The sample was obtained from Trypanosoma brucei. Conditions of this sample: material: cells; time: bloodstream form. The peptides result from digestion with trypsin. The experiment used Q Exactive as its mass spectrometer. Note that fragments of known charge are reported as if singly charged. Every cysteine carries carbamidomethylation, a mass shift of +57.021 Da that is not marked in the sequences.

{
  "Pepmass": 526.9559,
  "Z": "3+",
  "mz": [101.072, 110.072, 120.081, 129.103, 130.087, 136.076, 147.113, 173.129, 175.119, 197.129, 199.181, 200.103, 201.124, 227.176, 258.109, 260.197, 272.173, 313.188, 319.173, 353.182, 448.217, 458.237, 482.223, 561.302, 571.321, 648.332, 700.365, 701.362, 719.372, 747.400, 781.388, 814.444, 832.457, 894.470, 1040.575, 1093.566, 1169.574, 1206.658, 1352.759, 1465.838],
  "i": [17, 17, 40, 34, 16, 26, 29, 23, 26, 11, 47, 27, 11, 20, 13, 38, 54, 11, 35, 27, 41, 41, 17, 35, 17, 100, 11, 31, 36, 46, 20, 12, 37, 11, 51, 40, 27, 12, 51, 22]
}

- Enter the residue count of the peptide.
  Length: 15 residues.

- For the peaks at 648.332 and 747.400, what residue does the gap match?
  Taking the difference yields 99.068, in agreement with valine (V), residue mass 99.068.

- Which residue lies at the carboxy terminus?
  Arginine (R)

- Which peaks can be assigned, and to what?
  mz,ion
175.119,y_1 +R
319.173,y_3 +GS
448.217,y_4 +E
648.332,y_6 +SL
747.400,y_7 +V
561.302,b_5
719.372,b_7 +GT
832.457,b_8 +I
701.362,b_7-H2O
814.444,b_8-H2O
120.081,Imm-F

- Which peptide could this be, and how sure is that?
  KFAVDGTIVSLEGSR
Confidence: almost certain, 99%
Other possibilities: none